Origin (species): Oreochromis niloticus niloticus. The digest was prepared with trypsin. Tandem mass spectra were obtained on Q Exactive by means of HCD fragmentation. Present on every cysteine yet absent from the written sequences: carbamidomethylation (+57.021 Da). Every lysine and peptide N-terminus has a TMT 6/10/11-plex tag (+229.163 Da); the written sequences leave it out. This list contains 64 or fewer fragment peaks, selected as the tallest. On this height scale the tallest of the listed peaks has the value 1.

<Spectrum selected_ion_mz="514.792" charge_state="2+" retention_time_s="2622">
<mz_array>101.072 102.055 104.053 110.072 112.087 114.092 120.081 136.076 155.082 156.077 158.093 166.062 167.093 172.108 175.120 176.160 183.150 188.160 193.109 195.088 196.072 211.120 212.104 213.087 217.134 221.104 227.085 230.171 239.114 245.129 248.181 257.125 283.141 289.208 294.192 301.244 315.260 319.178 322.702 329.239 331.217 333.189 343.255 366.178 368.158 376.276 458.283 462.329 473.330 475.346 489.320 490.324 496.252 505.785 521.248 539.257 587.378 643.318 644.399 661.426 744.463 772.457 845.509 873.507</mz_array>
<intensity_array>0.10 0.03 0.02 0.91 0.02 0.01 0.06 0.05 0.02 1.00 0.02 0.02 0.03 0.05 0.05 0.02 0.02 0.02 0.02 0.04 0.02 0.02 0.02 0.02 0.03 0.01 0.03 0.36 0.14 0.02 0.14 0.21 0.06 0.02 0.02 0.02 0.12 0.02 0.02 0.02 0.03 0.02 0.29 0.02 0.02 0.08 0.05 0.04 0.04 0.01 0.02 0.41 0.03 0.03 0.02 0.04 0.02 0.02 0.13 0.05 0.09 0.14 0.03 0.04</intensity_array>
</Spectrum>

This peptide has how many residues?
Residues: 7.

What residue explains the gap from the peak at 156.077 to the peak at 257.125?
The difference is 101.048, which corresponds to threonine (T), residue mass 101.048.

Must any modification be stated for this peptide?
No, nothing to report.

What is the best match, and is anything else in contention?
IFPGQTH
Assignment confidence: confident
Other contenders: none in contention

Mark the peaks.
156.077 -> y1 | 257.125 -> y2 | 539.257 -> y5 | 343.255 -> b1 | 490.324 -> b2 | 587.378 -> b3 | 644.399 -> b4 | 772.457 -> b5 | 873.507 -> b6 | 239.114 -> y2-H2O | 368.158 -> y3-NH3 | 521.248 -> y5-H2O | 315.260 -> a1 | 462.329 -> a2 | 744.463 -> a5 | 845.509 -> a6 | 505.785 -> prec-H2O²⁺ | 155.082 -> internal PG | 217.134 -> internal FP-CO | 245.129 -> internal FP | 283.141 -> internal PGQ | 101.072 -> Q immonium | 110.072 -> H immonium | 120.081 -> F immonium | 230.171 -> intact tag

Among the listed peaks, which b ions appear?
b1, b2, b3, b4, b5 and b6.